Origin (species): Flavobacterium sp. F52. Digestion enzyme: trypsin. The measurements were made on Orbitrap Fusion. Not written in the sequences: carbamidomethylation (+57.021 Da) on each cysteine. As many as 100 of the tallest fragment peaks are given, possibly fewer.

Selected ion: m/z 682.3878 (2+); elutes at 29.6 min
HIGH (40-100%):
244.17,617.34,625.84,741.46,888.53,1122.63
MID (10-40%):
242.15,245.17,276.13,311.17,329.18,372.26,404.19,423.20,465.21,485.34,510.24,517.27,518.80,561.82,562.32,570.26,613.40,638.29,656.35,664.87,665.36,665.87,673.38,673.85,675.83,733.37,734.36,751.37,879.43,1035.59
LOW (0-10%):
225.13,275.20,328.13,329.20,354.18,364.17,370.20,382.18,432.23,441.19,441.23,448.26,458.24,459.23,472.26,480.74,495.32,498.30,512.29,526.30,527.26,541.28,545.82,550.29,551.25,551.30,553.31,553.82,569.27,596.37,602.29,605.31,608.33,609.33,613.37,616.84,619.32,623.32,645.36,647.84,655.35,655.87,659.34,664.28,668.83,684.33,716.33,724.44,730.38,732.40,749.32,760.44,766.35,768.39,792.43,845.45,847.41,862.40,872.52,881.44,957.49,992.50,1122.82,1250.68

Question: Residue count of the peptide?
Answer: Length: 11 residues.

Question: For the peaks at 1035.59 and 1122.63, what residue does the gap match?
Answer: The residue matching the gap of 87.04 is serine (S), residue mass 87.03.

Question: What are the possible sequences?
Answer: LQSFFQQIKPK
Certainty: secure, 99%

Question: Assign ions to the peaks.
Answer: 244.17: y2; 372.26: y3; 485.34: y4; 613.40: y5; 741.46: y6; 888.53: y7; 1035.59: y8; 1122.63: y9; 561.82: y9²⁺; 1250.68: y10; 625.84: y10²⁺; 242.15: b2; 329.18: b3; 623.32: b5; 751.37: b6; 879.43: b7; 596.37: y5-NH3; 724.44: y6-NH3; 616.84: y10-H2O²⁺; 617.34: y10-NH3²⁺; 311.17: b3-H2O; 458.24: b4-H2O; 605.31: b5-H2O; 733.37: b6-H2O; 734.36: b6-NH3; 862.40: b7-NH3; 673.38: parent-H2O²⁺; 276.13: int FQ; 370.20: int QQI; 404.19: int FQQ; 423.20: int FFQ; 498.30: int QQIK; 510.24: int QSFF; 517.27: int FQQI

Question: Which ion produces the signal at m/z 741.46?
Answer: The ion y6 accounts for m/z 741.46: the last 6 residues (QQIKPK), charge 1+.

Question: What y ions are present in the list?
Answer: y2, y3, y4, y5, y6, y7, y8, y9 and y10.